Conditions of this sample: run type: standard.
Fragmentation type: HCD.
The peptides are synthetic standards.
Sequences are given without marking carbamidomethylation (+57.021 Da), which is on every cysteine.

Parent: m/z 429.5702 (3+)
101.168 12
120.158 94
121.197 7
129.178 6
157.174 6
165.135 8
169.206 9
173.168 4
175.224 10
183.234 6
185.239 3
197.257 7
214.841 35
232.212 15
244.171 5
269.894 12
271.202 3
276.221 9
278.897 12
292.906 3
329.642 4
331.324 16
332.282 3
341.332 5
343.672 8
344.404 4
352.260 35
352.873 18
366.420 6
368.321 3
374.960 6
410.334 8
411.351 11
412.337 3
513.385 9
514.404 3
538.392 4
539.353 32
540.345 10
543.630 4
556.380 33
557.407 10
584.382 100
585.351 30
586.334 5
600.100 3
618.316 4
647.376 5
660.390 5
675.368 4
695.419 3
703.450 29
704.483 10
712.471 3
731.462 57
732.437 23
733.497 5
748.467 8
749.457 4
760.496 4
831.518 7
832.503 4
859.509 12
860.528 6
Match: ALRDGAFQPVGR [about even]
Observed mass: 1285.689 Da
What each peak is: no ion series assigned